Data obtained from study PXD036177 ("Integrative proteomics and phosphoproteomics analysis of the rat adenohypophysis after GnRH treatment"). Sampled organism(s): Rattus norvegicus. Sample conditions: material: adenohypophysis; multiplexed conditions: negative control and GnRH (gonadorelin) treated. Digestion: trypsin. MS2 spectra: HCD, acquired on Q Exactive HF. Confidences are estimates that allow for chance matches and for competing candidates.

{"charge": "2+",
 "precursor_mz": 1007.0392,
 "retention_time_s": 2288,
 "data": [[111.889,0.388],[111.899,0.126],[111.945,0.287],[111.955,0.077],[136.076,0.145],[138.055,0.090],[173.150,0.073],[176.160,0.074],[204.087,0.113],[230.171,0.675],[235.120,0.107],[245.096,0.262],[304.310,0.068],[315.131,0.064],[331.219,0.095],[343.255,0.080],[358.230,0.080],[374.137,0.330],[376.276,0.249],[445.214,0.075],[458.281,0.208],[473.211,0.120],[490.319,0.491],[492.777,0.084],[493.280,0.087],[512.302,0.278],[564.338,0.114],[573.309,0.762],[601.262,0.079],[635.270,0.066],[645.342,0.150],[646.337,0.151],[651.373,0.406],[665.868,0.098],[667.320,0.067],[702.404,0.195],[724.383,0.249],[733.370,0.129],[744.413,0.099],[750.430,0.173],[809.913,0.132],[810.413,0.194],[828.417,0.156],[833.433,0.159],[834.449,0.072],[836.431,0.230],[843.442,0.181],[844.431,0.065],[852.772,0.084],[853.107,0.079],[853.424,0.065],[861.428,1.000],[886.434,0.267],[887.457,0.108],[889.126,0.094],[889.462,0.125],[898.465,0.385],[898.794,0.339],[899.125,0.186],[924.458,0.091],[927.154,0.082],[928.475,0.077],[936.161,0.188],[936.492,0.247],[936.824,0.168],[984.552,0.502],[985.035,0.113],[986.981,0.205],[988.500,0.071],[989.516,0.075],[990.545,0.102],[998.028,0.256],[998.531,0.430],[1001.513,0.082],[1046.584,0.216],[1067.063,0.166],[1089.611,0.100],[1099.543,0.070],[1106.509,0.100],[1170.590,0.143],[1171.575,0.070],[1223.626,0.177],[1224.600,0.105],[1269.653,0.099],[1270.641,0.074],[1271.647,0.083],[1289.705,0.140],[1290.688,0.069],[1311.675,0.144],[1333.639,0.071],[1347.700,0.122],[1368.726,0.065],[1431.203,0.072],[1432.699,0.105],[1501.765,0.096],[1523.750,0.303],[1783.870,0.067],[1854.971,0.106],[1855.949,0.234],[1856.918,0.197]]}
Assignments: 376.276 y1 +K(tmt); 490.319 y2 +N; 724.383 y4 +PD(na); 853.424 y5 +E; 924.458 y6 +A; 1170.590 y8 +FV; 1269.653 y9 +V; 1368.726 y10 +V; 331.219 b1 +(tmt)-T; 645.342 b4 +GQE; 744.413 b5 +V; 990.545 b7 +VF; 1089.611 b8 +V; 1289.705 b10 +AE; 1523.750 b12 +PD(na); 833.433 y13-NH3(2+); 998.028 precursor-H2O(2+); 998.531 precursor-NH3(2+); 230.171 cleaved tag
Proposed sequence: (tmt)-TGQEVVFVAEPDNK(tmt) with a sodium ion in place of a proton (+21.982 Da) (unlocalised) - 90%
Protein's organism: Rattus norvegicus; Precursor neutral mass: 2012.064 Da